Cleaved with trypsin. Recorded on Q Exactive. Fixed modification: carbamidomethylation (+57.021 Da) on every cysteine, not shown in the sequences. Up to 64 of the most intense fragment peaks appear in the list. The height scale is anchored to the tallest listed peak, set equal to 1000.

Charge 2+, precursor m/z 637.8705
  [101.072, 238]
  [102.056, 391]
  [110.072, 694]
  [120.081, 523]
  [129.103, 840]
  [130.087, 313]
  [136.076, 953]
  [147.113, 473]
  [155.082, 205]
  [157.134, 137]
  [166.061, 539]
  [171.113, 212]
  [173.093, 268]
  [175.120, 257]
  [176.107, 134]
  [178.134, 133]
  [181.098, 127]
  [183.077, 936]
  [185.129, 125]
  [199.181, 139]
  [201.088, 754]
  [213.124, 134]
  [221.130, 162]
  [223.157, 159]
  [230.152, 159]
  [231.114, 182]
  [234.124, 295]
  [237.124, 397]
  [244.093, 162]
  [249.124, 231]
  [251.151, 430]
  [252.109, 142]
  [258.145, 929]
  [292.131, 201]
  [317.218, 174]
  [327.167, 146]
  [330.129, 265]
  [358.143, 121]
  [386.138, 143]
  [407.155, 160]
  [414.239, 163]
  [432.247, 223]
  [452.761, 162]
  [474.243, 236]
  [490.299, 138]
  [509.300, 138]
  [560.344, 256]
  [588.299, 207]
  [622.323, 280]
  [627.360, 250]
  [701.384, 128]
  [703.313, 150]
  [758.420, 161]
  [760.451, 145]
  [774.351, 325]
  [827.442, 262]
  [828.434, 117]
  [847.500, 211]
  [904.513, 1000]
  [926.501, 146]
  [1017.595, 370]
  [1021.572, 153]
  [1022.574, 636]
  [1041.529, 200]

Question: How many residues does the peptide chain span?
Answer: It contains 13 residues.

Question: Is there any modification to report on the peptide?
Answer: No reportable modification.

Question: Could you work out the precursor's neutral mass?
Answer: The value is 1273.726 Da, the product of (m/z − 1.00728) and 2.

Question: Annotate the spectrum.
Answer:
| m/z | ion |
|---|---|
| 129.103 | y1-H2O |
| 130.087 | y1-NH3 |
| 147.113 | y1 |
| 230.152 | a3 |
| 258.145 | b3 |
| 317.218 | y3 |
| 414.239 | y4-H2O |
| 432.247 | y4 |
| 452.761 | y9^2 |
| 509.300 | y10^2 |
| 560.344 | y5 |
| 760.451 | y7 |
| 847.500 | y8 |
| 904.513 | y9 |
| 1017.595 | y10 |

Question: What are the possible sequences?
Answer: SGIIGSSIKDGIK 99%

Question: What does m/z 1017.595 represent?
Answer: The peak at m/z 1017.595 comes from y10, that is, the last 10 residues (IGSSIKDGIK), charge 1+.